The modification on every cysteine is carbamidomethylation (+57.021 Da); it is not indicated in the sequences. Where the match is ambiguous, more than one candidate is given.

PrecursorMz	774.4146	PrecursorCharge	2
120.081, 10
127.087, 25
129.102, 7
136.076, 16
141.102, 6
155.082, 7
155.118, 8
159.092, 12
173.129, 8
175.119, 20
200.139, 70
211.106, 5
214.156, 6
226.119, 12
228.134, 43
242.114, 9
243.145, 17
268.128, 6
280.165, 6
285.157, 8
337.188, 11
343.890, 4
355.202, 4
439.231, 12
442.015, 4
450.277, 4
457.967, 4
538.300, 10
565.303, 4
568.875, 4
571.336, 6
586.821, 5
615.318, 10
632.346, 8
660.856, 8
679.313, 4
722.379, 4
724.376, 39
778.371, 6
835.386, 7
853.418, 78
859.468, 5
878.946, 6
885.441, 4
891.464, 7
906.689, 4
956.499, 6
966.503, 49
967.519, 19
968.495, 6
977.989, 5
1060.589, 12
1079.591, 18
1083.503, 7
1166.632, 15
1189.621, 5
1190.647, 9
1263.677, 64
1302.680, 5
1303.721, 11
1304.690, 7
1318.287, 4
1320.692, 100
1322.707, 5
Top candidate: NLGPSLIEWVTYR - 99%
Mods: none
Explained intensity: 69%
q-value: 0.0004
From protein: 2-oxoisovalerate dehydrogenase subunit alpha (bkdA1, Q9I1M2)
Protein's organism: Pseudomonas aeruginosa
Measured neutral mass: 1546.815 Da
Peak assignments:
y1	175.119
y3	439.231
y4	538.300
y5	724.376
y6	853.418
y7	966.503
y8	1079.591
y9	1166.632
y10	1263.677
y10++	632.346
y11	1320.692
y11++	660.856
b2	228.134
b3	285.157
y11-H2O	1302.680
b2-NH3	211.106
b3-NH3	268.128
b6-NH3	565.303
a2	200.139
int GP-CO	127.087
int GP	155.082
int GPS	242.114
Imm-Y	136.076
Imm-W	159.092

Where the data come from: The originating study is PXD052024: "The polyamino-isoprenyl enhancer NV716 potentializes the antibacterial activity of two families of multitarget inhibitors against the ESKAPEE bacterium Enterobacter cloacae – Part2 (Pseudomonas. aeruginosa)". Species of origin: Pseudomonas aeruginosa BWHPSA046. Experimental condition: strain: PAO1; material: total cell lysate; extract: streptavidin enrichment of desthiobiotin-clicked proteins. Digestion was done with trypsin. MS/MS acquired on Q Exactive Plus. The software merged each recognised isotope cluster into one peak at charge 1.